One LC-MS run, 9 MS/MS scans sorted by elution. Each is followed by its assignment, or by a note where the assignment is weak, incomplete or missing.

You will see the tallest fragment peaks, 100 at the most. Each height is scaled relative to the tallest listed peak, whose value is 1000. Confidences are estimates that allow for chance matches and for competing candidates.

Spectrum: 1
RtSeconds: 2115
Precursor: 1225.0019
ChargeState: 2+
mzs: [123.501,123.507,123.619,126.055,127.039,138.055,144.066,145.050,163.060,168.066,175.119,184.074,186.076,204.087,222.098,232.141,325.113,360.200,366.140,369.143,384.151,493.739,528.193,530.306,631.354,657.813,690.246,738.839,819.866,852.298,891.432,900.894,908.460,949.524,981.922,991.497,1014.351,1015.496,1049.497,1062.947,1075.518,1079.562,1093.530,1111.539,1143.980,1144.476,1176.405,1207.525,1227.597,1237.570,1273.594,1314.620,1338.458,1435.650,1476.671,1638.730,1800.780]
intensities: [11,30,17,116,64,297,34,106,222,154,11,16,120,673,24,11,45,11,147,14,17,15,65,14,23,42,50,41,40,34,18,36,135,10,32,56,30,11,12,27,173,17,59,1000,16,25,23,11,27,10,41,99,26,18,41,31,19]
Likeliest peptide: N[Glycan:HexNAc2Hex7]YTGIQGR
Assignment confidence: fairly high
Share of listed intensity explained: 68%
Peak assignments: 175.119 [y1], 232.141 [y2], 360.200 [y3], 530.306 [y5], 631.354 [y6], 138.055 [HexNAc fragment], 144.066 [HexNAc fragment], 168.066 [HexNAc-2H2O], 186.076 [HexNAc-H2O], 204.087 [HexNAc], 366.140 [HexHexNAc], 528.193 [Hex2HexNAc], 657.813 [Y2²⁺], 738.839 [Y3²⁺], 819.866 [Y4²⁺], 900.894 [Y5²⁺], 908.460 [Y0], 1111.539 [Y1], 1314.620 [Y2], 1476.671 [Y3], 1638.730 [Y4], 1800.780 [Y5]

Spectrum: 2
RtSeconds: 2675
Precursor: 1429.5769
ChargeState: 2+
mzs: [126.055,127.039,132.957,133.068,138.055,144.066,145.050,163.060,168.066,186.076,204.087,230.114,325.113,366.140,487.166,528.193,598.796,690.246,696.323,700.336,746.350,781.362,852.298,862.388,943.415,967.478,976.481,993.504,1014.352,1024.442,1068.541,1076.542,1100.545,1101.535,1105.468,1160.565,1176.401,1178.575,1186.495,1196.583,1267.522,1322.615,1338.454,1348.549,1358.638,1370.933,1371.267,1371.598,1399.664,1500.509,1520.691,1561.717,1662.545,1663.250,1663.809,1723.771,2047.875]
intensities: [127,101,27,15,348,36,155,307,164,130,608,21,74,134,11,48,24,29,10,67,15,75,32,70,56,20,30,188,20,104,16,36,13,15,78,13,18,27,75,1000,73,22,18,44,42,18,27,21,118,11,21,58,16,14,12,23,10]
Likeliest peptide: TQSALN[Glycan:HexNAc2Hex9]MTK
Assignment confidence: fairly high
Share of listed intensity explained: 65%
Peak assignments: 230.114 [b2], 746.350 [b7], 138.055 [HexNAc fragment], 144.066 [HexNAc fragment], 168.066 [HexNAc-2H2O], 186.076 [HexNAc-H2O], 204.087 [HexNAc], 366.140 [HexHexNAc], 528.193 [Hex2HexNAc], 598.796 [Y1²⁺], 700.336 [Y2²⁺], 781.362 [Y3²⁺], 862.388 [Y4²⁺], 943.415 [Y5²⁺], 993.504 [Y0], 1196.583 [Y1], 1399.664 [Y2], 1561.717 [Y3], 1723.771 [Y4]

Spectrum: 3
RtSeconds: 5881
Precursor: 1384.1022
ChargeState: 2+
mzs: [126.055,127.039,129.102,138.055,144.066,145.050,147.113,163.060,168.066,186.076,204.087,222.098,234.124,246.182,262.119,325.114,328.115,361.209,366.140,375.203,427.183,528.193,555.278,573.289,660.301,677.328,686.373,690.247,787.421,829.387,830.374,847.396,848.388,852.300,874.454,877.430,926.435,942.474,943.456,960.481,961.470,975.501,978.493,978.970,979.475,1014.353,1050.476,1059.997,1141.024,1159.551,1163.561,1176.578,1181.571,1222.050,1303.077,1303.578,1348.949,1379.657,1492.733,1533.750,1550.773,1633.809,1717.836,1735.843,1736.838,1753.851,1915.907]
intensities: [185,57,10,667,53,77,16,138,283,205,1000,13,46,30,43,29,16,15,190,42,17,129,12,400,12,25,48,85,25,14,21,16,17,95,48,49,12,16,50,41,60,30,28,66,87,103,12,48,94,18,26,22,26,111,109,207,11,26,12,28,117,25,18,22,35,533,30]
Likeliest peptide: NFISN[Glycan:HexNAc2Hex5]TSTIPDDVK
Assignment confidence: fairly high
Share of listed intensity explained: 76%
Peak assignments: 147.113 [y1], 246.182 [y2], 361.209 [y3], 573.289 [y5], 686.373 [y6], 787.421 [y7], 874.454 [y8], 975.501 [y9], 1176.578 [y11], 262.119 [b2], 375.203 [b3], 677.328 [b6], 978.493 [b9], 129.102 [y1-H2O], 555.278 [y5-H2O], 1159.551 [y11-NH3], 660.301 [b6-NH3], 847.396 [b8-H2O], 848.388 [b8-NH3], 960.481 [b9-H2O], 961.470 [b9-NH3], 234.124 [a2], 138.055 [HexNAc fragment], 144.066 [HexNAc fragment], 168.066 [HexNAc-2H2O], 186.076 [HexNAc-H2O], 204.087 [HexNAc], 366.140 [HexHexNAc], 528.193 [Hex2HexNAc], 877.430 [Y1²⁺], 978.970 [Y2²⁺], 1059.997 [Y3²⁺], 1141.024 [Y4²⁺], 1222.050 [Y5²⁺], 1550.773 [Y0], 1753.851 [Y1], 328.115 [int(PDD)], 427.183 [int(PDDV)], 979.475 [Y2²⁺ 13C]

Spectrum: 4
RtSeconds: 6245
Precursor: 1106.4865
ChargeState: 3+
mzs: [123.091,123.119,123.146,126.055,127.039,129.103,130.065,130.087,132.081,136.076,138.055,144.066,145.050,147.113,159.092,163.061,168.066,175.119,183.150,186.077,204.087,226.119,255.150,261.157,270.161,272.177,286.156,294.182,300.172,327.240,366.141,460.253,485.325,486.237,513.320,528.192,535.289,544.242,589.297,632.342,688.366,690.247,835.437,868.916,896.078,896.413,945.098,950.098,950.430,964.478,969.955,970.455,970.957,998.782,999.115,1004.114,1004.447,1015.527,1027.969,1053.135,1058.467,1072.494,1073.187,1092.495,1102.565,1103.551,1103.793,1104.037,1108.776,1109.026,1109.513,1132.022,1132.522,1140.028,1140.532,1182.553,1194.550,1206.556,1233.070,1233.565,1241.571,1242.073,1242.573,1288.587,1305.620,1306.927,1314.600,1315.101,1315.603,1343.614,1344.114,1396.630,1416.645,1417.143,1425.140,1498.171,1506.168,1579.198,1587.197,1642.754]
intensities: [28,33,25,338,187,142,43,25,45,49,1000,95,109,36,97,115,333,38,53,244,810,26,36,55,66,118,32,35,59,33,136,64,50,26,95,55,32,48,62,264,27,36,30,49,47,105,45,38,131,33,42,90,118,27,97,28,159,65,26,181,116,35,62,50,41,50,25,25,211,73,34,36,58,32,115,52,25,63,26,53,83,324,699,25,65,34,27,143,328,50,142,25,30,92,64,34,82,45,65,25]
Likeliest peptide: WLEDPDSNETKEFVEAQNK carrying about 1038 Da of N-glycan of unsettled composition
Assignment confidence: fairly high
Peak assignments: 147.113 [y1], 261.157 [y2], 460.253 [y4], 589.297 [y5], 688.366 [y6], 835.437 [y7], 964.478 [y8], 300.172 [b2], 544.242 [b4], 129.103 [y1-H2O], 130.087 [y1-NH3], 1058.467 [b18-NH3²⁺], 272.177 [a2], 138.055 [HexNAc fragment], 144.066 [HexNAc fragment], 168.066 [HexNAc-2H2O], 186.077 [HexNAc-H2O], 204.087 [HexNAc], 366.141 [HexHexNAc], 528.192 [Hex2HexNAc], 1140.028 [Y0²⁺], 1241.571 [Y1²⁺], 1314.600 [Y1+Fuc²⁺], 159.092 [immonium W]

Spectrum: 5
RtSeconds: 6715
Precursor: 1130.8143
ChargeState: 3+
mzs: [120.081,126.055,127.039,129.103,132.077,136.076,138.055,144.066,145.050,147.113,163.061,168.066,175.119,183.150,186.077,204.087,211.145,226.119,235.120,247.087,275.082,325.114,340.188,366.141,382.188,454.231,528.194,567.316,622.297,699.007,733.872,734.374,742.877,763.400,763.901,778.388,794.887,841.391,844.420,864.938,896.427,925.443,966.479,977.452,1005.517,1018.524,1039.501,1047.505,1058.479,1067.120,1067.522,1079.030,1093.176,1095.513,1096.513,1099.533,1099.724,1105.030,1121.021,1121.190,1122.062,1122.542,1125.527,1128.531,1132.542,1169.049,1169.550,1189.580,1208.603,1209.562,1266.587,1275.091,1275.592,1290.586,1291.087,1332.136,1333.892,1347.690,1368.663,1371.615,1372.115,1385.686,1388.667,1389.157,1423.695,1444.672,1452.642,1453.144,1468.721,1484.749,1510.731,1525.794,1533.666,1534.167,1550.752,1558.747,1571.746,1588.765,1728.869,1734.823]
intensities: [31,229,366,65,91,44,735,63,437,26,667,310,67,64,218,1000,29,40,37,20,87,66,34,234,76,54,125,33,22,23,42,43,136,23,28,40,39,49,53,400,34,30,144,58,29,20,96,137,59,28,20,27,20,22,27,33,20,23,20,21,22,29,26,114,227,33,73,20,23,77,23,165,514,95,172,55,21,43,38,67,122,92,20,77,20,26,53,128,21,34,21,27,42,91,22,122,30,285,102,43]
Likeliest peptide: no peptide assigned

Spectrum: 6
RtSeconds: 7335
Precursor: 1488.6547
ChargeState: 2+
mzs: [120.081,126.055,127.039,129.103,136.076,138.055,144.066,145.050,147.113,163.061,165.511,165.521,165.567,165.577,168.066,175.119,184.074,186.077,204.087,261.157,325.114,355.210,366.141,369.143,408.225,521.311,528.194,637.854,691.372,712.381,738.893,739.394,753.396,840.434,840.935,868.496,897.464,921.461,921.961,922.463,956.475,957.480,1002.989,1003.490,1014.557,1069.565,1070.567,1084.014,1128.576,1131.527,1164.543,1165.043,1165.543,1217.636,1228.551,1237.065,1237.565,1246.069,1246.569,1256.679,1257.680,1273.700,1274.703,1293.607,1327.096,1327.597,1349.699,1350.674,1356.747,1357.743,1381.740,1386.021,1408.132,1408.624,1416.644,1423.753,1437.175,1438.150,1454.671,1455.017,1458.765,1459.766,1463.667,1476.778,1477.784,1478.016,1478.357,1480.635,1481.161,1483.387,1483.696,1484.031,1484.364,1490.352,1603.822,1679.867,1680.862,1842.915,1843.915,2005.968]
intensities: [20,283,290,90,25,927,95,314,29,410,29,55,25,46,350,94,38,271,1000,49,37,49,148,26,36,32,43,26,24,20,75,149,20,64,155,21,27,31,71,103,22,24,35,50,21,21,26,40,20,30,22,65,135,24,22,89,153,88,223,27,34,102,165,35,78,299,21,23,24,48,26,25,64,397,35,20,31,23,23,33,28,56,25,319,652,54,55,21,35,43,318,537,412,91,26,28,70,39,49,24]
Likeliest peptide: KYNFTVLFNK plus an N-glycan near 1703 Da; its composition is open
Assignment confidence: fairly high
Peak assignments: 147.113 [y1], 261.157 [y2], 408.225 [y3], 521.311 [y4], 868.496 [y7], 753.396 [b6], 129.103 [y1-H2O], 1128.576 [y9-NH3], 138.055 [HexNAc fragment], 144.066 [HexNAc fragment], 168.066 [HexNAc-2H2O], 186.077 [HexNAc-H2O], 204.087 [HexNAc], 366.141 [HexHexNAc], 528.194 [Hex2HexNAc], 738.893 [Y1²⁺], 840.434 [Y2²⁺], 921.461 [Y3²⁺], 1273.700 [Y0], 1476.778 [Y1], 1679.867 [Y2], 120.081 [immonium F], 136.076 [immonium Y]

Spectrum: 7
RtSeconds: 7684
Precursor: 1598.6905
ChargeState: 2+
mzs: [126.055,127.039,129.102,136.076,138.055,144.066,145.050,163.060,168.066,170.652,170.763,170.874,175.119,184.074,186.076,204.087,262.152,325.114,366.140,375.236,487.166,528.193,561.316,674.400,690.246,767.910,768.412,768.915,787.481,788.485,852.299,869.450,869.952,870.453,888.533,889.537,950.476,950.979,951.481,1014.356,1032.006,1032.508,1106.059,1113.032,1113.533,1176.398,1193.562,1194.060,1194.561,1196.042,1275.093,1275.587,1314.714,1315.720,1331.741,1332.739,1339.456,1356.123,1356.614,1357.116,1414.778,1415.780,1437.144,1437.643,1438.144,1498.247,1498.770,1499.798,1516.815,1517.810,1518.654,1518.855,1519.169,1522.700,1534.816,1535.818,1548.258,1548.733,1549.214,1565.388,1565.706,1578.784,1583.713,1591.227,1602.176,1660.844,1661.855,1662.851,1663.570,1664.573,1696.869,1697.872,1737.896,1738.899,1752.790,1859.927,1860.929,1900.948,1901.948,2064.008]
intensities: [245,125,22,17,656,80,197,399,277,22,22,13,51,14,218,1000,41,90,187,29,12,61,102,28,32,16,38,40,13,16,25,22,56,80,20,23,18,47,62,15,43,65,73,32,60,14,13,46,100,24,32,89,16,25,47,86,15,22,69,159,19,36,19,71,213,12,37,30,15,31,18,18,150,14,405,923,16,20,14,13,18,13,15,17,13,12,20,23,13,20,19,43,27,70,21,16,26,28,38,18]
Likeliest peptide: LSN[Glycan:HexNAc2Hex9]ETLIWISR
Assignment confidence: fairly high
Share of listed intensity explained: 41%
Peak assignments: 175.119 [y1], 262.152 [y2], 375.236 [y3], 561.316 [y4], 674.400 [y5], 787.481 [y6], 888.533 [y7], 138.055 [HexNAc fragment], 144.066 [HexNAc fragment], 168.066 [HexNAc-2H2O], 186.076 [HexNAc-H2O], 204.087 [HexNAc], 366.140 [HexHexNAc], 528.193 [Hex2HexNAc], 767.910 [Y1²⁺], 869.450 [Y2²⁺], 950.476 [Y3²⁺], 1331.741 [Y0], 1534.816 [Y1], 1737.896 [Y2]

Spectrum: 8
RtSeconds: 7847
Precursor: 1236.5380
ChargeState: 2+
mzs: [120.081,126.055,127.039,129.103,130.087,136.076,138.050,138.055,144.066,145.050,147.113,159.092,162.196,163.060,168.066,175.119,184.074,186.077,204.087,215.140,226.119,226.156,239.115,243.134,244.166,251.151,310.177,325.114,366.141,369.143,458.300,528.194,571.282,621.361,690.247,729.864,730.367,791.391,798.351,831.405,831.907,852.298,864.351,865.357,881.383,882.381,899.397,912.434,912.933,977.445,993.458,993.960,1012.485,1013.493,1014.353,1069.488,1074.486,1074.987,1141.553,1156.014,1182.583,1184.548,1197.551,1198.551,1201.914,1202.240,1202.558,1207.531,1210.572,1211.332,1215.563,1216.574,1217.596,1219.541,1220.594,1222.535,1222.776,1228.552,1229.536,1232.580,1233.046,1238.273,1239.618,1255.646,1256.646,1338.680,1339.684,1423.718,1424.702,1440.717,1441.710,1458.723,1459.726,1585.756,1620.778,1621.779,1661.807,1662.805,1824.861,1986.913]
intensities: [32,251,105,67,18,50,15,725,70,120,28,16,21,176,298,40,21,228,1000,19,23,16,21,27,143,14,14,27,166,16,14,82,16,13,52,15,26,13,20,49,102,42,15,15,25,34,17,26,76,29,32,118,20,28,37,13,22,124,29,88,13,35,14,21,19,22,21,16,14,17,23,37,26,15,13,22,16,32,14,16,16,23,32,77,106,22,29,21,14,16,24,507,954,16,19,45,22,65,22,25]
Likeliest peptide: IEFMN[Glycan:HexNAc2Hex5]YTIPK
Assignment confidence: fairly high
Share of listed intensity explained: 53%
Peak assignments: 147.113 [y1], 244.166 [y2], 458.300 [y4], 621.361 [y5], 243.134 [b2], 798.351 [b6], 899.397 [b7], 1012.485 [b8], 129.103 [y1-H2O], 130.087 [y1-NH3], 226.156 [y2-H2O], 881.383 [b7-H2O], 215.140 [a2], 138.055 [HexNAc fragment], 144.066 [HexNAc fragment], 168.066 [HexNAc-2H2O], 186.077 [HexNAc-H2O], 204.087 [HexNAc], 366.141 [HexHexNAc], 528.194 [Hex2HexNAc], 729.864 [Y1²⁺], 831.405 [Y2²⁺], 912.434 [Y3²⁺], 993.458 [Y4²⁺], 1074.486 [Y5²⁺], 1255.646 [Y0], 1458.723 [Y1], 1661.807 [Y2], 120.081 [immonium F], 136.076 [immonium Y], 730.367 [Y1²⁺ 13C], 1256.646 [Y0 13C]

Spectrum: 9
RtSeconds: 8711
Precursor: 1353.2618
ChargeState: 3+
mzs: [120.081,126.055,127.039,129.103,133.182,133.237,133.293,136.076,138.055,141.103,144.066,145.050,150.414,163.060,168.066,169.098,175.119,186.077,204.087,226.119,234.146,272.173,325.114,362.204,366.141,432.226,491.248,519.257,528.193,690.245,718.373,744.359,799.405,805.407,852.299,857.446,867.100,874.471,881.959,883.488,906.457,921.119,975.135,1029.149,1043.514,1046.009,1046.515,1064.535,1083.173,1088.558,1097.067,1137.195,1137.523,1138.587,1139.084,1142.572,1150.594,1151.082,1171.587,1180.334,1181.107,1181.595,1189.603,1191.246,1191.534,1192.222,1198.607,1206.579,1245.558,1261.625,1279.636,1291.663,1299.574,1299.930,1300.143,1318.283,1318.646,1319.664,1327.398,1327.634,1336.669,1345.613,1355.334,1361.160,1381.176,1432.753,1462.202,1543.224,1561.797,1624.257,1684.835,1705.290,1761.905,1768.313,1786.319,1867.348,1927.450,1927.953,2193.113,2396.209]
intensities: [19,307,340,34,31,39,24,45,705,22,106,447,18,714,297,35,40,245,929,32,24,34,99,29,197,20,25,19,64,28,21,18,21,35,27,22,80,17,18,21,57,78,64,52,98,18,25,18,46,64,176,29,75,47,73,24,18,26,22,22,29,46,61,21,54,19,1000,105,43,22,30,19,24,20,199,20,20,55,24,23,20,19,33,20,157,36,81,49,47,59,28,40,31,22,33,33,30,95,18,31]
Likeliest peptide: IGN[Glycan:HexNAc2Hex9]FSIELLYHTSNLEQSK
Assignment confidence: fairly high
Share of listed intensity explained: 59%
Peak assignments: 234.146 [y2], 362.204 [y3], 491.248 [y4], 718.373 [y6], 805.407 [y7], 906.457 [y8], 1043.514 [y9], 1206.579 [y10], 1319.664 [y11], 1432.753 [y12], 1561.797 [y13], 1761.905 [y15], 432.226 [b4], 519.257 [b5], 874.471 [b8], 129.103 [y1-H2O], 744.359 [b7-NH3], 857.446 [b8-NH3], 138.055 [HexNAc fragment], 144.066 [HexNAc fragment], 168.066 [HexNAc-2H2O], 186.077 [HexNAc-H2O], 204.087 [HexNAc], 366.141 [HexHexNAc], 528.193 [Hex2HexNAc], 799.405 [Y1³⁺], 867.100 [Y2³⁺], 921.119 [Y3³⁺], 975.135 [Y4³⁺], 1029.149 [Y5³⁺], 1097.067 [Y0²⁺], 1198.607 [Y1²⁺], 1300.143 [Y2²⁺], 1381.176 [Y3²⁺], 1462.202 [Y4²⁺], 1543.224 [Y5²⁺], 2193.113 [Y0], 2396.209 [Y1], 120.081 [immonium F], 136.076 [immonium Y]

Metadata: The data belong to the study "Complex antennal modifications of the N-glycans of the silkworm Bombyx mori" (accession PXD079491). Derived from Bombyx mori. Silkworm proteins, HILIC-enriched and trypsin-digested in solution (or gel bands in-gel digested), run on an Ultimate 3000 nano-HPLC with PepMap precolumn and a Q Exactive HF by LC-MS/MS. Recorded for this sample: extract: HILIC glycopeptide enrichment, trypsin in-solution digest. The proteins were cleaved with trypsin. Mass spectrometer: Q Exactive HF. Fragmentation method: HCD.